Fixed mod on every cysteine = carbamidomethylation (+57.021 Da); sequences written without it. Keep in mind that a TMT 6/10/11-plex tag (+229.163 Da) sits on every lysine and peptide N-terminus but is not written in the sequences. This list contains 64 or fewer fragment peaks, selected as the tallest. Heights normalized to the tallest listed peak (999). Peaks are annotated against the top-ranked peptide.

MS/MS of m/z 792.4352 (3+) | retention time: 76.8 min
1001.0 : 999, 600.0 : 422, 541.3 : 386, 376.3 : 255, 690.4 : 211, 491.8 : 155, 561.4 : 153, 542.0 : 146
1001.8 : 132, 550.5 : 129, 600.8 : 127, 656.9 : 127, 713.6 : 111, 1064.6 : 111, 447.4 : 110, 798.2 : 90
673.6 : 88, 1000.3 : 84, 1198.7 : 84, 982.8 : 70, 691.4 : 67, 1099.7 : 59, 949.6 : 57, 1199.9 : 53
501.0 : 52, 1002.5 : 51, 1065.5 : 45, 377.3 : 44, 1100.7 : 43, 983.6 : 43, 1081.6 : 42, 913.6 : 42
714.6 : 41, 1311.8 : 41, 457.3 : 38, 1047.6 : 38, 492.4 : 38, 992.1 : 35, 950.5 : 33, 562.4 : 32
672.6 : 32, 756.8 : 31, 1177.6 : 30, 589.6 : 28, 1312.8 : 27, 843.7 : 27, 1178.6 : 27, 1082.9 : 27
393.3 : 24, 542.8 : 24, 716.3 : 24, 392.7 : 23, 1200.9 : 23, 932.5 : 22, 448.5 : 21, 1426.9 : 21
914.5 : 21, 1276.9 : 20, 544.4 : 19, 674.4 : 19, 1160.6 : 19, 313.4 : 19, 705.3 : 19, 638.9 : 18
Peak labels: 1001.0: b17(2+), 600.0: b10(2+), 541.3: b9-18(2+), 376.3: y1, 690.4: y4, 561.4: y3, 550.5: b9(2+), 656.9: b11(2+), 713.6: b5, 1064.6: y7, 447.4: y2, 1198.7: b10, 691.4: y4 M+1, 1099.7: b9, 949.6: y6, 1199.9: b10 M+1, 1065.5: y7 M+1, 377.3: y1 M+1, 1100.7: b9 M+1, 1081.6: b9-18, 913.6: b7, 714.6: b5 M+1, 1311.8: b11, 1047.6: y7-17, 950.5: y6 M+1, 562.4: y3 M+1, 1177.6: y8, 1312.8: b11 M+1, 843.7: b14(2+), 1178.6: y8 M+1, 932.5: y6-17, 448.5: y2 M+1, 1426.9: b12, 914.5: b7 M+1
Peptide candidates:
  ALADLAESVVLDCVENAK - almost certain
Molecular formula: C97[13C]8H177N23[15N]2O34S
Mass error: +0.8 ppm
Share of listed intensity explained: 72%
Bond coverage: 10 of 17
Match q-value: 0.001
Neutral mass: 2374.284 Da
Stretches of unproven order: A1-L5, A6-E7, S8-V9, C13-V14

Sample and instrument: Organism of origin: Pelagomonas calceolata. Sample details: strain: CCMP1756; material: cells; medium: Aquil synthetic seawater; mixed conditions: iron replete, deplete and resupply at high and low light, day and night, plus pooled reference; fraction: 10. Digestion of the proteins employed trypsin. The instrument in this experiment was LTQ Orbitrap Velos; ions were fragmented by CID. Fragment tolerance: 0.5 m/z.